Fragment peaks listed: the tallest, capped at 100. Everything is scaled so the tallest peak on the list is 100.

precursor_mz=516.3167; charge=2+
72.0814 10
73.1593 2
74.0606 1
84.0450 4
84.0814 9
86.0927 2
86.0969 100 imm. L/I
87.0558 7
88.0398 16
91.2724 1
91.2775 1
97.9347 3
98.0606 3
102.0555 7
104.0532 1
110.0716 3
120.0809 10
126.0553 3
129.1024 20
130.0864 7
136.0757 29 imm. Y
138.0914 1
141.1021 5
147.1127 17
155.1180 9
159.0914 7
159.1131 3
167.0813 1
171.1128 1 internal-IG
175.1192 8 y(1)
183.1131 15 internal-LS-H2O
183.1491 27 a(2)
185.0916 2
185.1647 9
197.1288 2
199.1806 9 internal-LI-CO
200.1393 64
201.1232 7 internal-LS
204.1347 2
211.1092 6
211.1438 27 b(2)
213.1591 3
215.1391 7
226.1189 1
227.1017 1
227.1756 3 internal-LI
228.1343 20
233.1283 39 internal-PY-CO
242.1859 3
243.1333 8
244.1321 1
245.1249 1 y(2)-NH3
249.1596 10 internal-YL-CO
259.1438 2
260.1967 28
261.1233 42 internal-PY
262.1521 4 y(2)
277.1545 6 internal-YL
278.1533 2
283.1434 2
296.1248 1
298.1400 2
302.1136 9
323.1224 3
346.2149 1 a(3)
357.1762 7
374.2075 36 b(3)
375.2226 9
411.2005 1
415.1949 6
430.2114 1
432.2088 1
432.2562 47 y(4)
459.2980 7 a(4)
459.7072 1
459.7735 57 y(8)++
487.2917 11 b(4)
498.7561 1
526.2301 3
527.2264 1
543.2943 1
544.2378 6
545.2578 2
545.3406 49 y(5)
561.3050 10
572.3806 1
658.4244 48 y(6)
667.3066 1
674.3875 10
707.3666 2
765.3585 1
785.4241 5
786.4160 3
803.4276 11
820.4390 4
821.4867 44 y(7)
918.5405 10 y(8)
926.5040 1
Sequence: LPYLIGLSR
Confidence: 99%
Modified residues: none | Elemental formula: C49H82N12O12 | Precursor mass error: +1.3 ppm | Bonds covered: 7 of 8 | Protein: Uncharacterized protein (NEMVEDRAFT_v1g175175, A7SWZ6) | Protein positions: 176-184 | Precursor neutral mass: 1030.619 Da

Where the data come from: The sample analysed here came from Nematostella vectensis. Proteolytic enzyme: trypsin. Spectra were acquired by HCD fragmentation; the instrument was Q Exactive.